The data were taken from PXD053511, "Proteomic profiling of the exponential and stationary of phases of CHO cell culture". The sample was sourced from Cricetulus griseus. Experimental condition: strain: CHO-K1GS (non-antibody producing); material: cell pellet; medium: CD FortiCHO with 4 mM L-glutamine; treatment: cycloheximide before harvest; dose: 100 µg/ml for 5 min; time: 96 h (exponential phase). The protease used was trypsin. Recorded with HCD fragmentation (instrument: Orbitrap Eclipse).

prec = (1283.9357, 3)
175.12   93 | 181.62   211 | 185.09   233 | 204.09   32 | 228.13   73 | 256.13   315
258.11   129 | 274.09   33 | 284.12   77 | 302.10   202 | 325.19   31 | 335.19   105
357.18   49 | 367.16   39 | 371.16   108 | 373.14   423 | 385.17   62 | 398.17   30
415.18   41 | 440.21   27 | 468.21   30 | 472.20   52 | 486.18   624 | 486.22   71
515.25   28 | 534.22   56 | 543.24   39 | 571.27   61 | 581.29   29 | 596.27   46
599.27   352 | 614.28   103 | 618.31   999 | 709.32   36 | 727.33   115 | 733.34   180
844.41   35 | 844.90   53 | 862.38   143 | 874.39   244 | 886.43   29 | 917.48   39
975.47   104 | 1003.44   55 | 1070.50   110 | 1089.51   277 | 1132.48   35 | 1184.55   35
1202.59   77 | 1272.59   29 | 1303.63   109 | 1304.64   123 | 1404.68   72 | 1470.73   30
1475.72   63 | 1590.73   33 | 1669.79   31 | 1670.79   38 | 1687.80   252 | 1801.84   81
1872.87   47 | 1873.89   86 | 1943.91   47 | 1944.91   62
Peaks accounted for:
- y3 +TSK, 335.19
- y6 +PGE, 618.31
- y7 +D, 733.34
- y8 +E, 862.38
- y9 +I, 975.47
- y10 +N, 1089.51
- y11 +I, 1202.59
- y12 +T, 1303.63
- y13 +T, 1404.68
- y14 +A, 1475.72
- y16 +PD, 1687.80
- y16^2+, 844.41
- y17 +N, 1801.84
- y18 +A, 1872.87
- y19 +A, 1943.91
- b2 +[Acetyl]-AA, 185.09
- b3 +A, 256.13
- b4 +D, 371.16
- b5 +D, 486.18
- b6 +L, 599.27
- b7 +Q, 727.33
- b8 +F, 874.39
- b9 +E, 1003.44
- b10 +E, 1132.48
- y16-18, 1669.79
- y16-17, 1670.79
- b7-18, 709.32
- a3, 228.13
- a6, 571.27
- internal AAD, 258.11
- internal PDA, 284.12
- internal ADD, 302.10
- internal DLQ, 357.18
- internal AADD, 373.14
- internal PDAT, 385.17
- internal ANPD, 398.17
- internal ADDL, 415.18
- internal DDLQ, 472.20
- internal PDATT, 486.22
- internal QFEE, 534.22
- y12 13C, 1304.64
- y18 13C, 1873.89
- y19 13C, 1944.91
First choice: [Acetyl]-AAADDLQFEEFGDGATLLAANPDATTINIEDPGETSK
Estimated confidence: 99%
Competing matches: none
Modified residues: acetylation on the N-terminus | Formula: C165H253N41O65 | Theoretical neutral mass: 3848.7752 Da | Bond coverage: 23 of 36 | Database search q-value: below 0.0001 | Precursor neutral mass: 3848.785 Da